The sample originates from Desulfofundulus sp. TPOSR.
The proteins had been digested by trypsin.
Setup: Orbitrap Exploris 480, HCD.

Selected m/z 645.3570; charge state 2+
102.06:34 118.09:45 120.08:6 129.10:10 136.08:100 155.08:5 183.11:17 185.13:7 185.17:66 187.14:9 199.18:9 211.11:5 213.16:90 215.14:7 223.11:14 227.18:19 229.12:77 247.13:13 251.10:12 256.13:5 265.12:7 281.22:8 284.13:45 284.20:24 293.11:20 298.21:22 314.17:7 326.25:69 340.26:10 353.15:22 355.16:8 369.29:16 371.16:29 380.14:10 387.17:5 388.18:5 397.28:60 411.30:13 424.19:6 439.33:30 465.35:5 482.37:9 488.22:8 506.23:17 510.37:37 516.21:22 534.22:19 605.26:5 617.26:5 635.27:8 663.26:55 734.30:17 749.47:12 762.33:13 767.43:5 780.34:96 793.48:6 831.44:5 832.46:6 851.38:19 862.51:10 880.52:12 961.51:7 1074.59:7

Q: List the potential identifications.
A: VIILAPGESYEV
Chance of being right: 0.99

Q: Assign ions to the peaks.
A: 136.08 = Y immonium | 780.34 = y7 | 213.16 = b2 | 229.12 = y2-H2O | 326.25 = b3 | 185.17 = a2 | 663.26 = PGESYE internal | 118.09 = y1 | 284.13 = PGE internal | 510.37 = b5 | 102.06 = E immonium | 439.33 = b4 | 371.16 = PGES internal | 298.21 = ILA internal | 293.11 = YE internal | 227.18 = II internal | 534.22 = PGESY internal | 851.38 = y8 | 223.11 = SY-CO internal | 762.33 = y7-H2O | 247.13 = y2 | 411.30 = IILA internal | 880.52 = b9 | 251.10 = SY internal | 380.14 = ESY internal | 340.26 = IIL internal | 862.51 = b9-H2O | 482.37 = a5 | 199.18 = II-CO internal | 355.16 = APGE internal | 265.12 = YE-CO internal | 185.13 = LA internal | 793.48 = b8 | 155.08 = PG internal

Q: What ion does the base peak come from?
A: m/z 136.08 is Y immonium: the immonium ion of tyrosine.

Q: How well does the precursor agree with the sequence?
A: m/z calculated: 645.3530. Resulting error: +6.2 ppm.

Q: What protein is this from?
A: UPF0173 metal-dependent hydrolase SAMN02745219_00930 (SAMN02745219_00930, A0A1M6DIU6, Desulfofundulus thermosubterraneus), residues 216 to 227.

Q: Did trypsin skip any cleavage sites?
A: There are none.